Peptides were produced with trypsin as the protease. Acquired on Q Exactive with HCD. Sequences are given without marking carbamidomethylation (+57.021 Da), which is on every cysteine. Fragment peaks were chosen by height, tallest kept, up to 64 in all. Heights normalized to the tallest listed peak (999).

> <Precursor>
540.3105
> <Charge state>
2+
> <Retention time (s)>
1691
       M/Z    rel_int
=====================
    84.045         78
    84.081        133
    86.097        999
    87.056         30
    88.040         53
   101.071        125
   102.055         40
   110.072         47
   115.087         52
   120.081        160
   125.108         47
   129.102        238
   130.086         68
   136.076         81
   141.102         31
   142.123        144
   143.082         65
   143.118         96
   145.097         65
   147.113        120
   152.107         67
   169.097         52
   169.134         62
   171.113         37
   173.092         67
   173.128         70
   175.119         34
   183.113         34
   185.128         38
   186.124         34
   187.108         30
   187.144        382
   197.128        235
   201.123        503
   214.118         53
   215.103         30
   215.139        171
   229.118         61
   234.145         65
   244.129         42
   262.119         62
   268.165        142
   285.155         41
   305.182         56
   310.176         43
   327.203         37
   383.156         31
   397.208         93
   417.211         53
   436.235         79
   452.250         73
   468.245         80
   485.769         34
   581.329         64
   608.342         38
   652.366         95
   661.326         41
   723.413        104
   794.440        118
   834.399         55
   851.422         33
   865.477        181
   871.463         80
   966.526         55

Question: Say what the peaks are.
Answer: 147.11 y1 +K, 310.18 y2 +Y, 397.21 y3 +S, 468.25 y4 +A, 581.33 y5 +L, 652.37 y6 +A, 794.44 y8 +AA, 865.48 y9 +A, 966.53 y10 +T, 215.14 b2 +LT, 129.10 y1-H2O, 130.09 y1-NH3, 197.13 b2-H2O, 268.17 b3-H2O, 187.14 a2, 115.09 int(AA-CO), 143.08 int(AA), 145.10 int(TA-CO), 173.09 int(TA), 185.13 int(AL), 214.12 int(AAA), 244.13 int(TAA), 285.16 int(AAAA), 327.20 int(AAAL), 84.08 imm K-NH3, 86.10 imm L/I, 136.08 imm Y

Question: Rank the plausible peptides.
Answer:
  LTAAAALASYK | 99%

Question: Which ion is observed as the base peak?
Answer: m/z 86.097 is imm L/I: the immonium ion of leucine or isoleucine.

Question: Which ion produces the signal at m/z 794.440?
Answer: The ion observed at m/z 794.440 is y8. It represents the last 8 residues (AAALASYK), charge 1+.

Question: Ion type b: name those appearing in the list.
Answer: b2.

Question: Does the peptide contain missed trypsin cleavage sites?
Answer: The peptide contains none.